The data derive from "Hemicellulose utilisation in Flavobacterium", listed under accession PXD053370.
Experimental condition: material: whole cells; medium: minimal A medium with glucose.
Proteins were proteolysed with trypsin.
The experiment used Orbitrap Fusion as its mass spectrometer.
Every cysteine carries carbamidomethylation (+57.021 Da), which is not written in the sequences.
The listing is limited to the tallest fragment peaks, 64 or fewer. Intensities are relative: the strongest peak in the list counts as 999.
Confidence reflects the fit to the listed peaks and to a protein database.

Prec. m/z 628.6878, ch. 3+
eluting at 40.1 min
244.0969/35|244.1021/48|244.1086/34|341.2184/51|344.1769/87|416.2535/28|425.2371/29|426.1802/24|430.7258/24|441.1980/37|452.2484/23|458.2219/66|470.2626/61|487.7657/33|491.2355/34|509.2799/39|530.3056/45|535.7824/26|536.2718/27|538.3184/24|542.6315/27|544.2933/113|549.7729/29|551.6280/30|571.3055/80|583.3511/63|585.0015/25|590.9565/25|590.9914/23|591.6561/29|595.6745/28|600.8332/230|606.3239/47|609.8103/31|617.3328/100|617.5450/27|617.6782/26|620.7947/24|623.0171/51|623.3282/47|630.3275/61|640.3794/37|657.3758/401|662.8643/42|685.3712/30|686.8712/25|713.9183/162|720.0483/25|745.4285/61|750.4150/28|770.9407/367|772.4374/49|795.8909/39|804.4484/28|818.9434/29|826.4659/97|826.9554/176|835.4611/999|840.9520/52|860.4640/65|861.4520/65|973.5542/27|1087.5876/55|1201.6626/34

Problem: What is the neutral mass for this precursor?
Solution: By the relation M = (m/z − 1.00728) × 3, M is 1883.042 Da.

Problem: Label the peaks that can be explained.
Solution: 835.4611 y(15)(2+) | 657.3758 y(12)(2+) | 770.9407 y(14)(2+) | 600.8332 y(11)(2+) | 826.9554 y(15)-NH3(2+) | 713.9183 y(13)(2+) | 544.2933 y(10)(2+) | 617.3328 y(6) | 344.1769 b(3) | 571.3055 b(5) | 458.2219 b(4) | 745.4285 y(7) | 1087.5876 y(10) | 341.2184 int(NIL) | 623.0171 parent-NH3(3+) | 530.3056 y(5) | 441.1980 b(4)-NH3 | 535.7824 y(10)-NH3(2+) | 430.7258 y(8)(2+)

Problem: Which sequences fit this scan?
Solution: TIENILINLDKSNAAVR
Match confidence: very strong, 99%
Other candidates: -

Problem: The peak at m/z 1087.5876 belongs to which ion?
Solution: The peak at m/z 1087.5876 comes from y(10), that is, the last 10 residues (NLDKSNAAVR), charge 1+.

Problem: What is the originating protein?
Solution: Superoxide dismutase (NU08_0729, A0A444W2F7, Flavobacterium anhuiense), residues 52 to 68; number of other genes with the same peptide: 1.

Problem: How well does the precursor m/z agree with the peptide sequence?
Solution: By calculation the m/z is 628.6898, which means an error of -3.2 ppm.